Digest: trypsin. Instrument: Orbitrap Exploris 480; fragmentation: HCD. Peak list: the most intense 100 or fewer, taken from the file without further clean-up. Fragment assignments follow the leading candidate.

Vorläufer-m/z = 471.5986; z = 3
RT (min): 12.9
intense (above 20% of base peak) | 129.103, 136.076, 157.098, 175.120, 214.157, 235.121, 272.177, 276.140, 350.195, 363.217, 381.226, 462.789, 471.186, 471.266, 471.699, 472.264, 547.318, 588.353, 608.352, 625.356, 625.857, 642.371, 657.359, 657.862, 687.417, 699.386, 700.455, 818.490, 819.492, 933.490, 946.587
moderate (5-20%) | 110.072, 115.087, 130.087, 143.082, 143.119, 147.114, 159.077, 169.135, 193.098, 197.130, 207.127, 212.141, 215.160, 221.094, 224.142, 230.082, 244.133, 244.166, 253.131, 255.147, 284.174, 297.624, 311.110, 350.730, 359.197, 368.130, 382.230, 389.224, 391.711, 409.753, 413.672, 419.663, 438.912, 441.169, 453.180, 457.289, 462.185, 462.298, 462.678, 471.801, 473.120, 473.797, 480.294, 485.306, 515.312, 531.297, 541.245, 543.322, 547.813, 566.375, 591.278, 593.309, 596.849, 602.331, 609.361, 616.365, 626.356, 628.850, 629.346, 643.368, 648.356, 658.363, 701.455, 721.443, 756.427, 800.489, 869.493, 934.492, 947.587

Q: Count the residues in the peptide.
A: The peptide is 13 residues long.

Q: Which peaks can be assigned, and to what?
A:
- 147.114: y1 +K
- 284.174: y2 +H
- 381.226: y3 +P
- 480.294: y4 +V
- 608.352: y6 +GA
- 721.443: y7 +I
- 818.490: y8 +P
- 409.753: y8++
- 946.587: y9 +K
- 473.797: y9++
- 547.318: y10++ +M(ox)
- 628.850: y11++ +Y
- 657.359: y12++ +G
- 157.098: b2 +VG
- 933.490: b9
- 130.087: y1-NH3
- 363.217: y3-H2O
- 596.849: y11-CH4SO++
- 625.356: y12-CH4SO++
- 531.297: b5-CH4SO
- 869.493: b9-CH4SO
- 129.103: a2
- 169.135: internal VP-CO
- 193.098: internal GY-CO
- 197.130: internal VP
- 207.127: internal PH-CO
- 221.094: internal GY
- 235.121: internal PH
- 276.140: internal M(ox)K
- 311.110: internal YM(ox)
- 368.130: internal GYM(ox)
- 110.072: imm H
- 136.076: imm Y
- 382.230: y3 isotope
- 625.857: y12-CH4SO++ isotope
- 626.356: y12-CH4SO++ 2nd isotope
- 657.862: y12++ isotope
- 658.363: y12++ 2nd isotope
- 819.492: y8 isotope
- 934.492: b9 isotope
- 947.587: y9 isotope

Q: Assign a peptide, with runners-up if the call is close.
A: VGYM(ox)KPIGAVPHK (very strong)

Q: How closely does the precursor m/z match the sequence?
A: The theoretical value, m/z 471.5955, yields a relative error of +6.6 ppm.

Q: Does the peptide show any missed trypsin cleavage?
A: Count: 0.

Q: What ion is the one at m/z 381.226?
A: Assignment for m/z 381.226: y3, i.e. the last 3 residues (PHK), charge 1+.